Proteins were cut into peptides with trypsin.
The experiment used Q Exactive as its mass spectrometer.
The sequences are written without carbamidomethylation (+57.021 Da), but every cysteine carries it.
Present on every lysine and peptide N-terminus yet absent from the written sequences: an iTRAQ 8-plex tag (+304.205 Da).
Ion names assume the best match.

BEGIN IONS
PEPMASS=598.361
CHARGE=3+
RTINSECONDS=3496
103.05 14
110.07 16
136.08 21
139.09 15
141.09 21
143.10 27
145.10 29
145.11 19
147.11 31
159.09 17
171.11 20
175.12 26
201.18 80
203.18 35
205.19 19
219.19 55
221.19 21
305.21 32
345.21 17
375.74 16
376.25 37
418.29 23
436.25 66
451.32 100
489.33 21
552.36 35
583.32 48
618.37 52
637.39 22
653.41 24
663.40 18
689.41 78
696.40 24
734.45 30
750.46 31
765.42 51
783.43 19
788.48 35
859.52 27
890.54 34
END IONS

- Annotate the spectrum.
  {"y1 +K": 451.32, "y2 +W": 637.39, "y3 +P": 734.45, "b1 +A": 376.25, "b2 +I": 489.33, "b3 +E": 618.37, "b4 +A": 689.41, "b5 +V": 788.48, "b6 +A": 859.52, "imm W": 159.09, "whole tag": 305.21}

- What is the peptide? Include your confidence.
  AIEAVAISPWK, probability 99%

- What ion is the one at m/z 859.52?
  m/z 859.52 is assigned as b6, that is, the first 6 residues (AIEAVA), charge 1+.

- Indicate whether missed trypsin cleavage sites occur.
  No site was missed.